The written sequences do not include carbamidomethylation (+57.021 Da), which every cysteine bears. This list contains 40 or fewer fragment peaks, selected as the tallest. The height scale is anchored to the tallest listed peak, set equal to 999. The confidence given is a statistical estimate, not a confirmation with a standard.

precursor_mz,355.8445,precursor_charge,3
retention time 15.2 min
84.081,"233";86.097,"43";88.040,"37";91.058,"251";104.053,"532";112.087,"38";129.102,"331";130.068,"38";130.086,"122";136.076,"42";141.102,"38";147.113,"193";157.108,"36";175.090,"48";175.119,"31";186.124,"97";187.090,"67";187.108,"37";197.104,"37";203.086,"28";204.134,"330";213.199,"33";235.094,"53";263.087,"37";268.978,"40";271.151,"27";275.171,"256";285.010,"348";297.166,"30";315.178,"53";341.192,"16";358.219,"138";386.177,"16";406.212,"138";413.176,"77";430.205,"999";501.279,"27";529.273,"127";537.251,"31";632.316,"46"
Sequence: RGTDVMMAGK 99%
Modified residues: none; Theoretical neutral mass: 1064.5107 Da; Mass error: +0.9 ppm; Explained intensity: 76%; Bond coverage: 7 of 9; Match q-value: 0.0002; Residues the ladder does not order: R1-T3
Annotation:
430.205	b4
104.053	imm. M
129.102	y1-18
204.134	y2
275.171	y3
84.081	imm. K-17
147.113	y1
406.212	y4
529.273	b5
130.086	y1-17
186.124	y2-18
413.176	b4-17
235.094	internal-MM-28
315.178	b3
175.090	internal-MA-28
112.087	imm. R-17
263.087	internal-MM
187.108	y2-17
197.104	b2-17
88.040	imm. D
537.251	y5
297.166	b3-18
203.086	internal-MA
501.279	a5

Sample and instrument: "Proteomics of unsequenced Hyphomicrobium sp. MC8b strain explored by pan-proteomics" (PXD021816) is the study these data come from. Taxon: Hyphomicrobium sp. MC8b. Recorded for this sample: strain: MC8b; material: cells; medium: mineral minimal medium; time: exponential phase; genome: PRJEB40967. Protease: trypsin. Run on Q Exactive HF.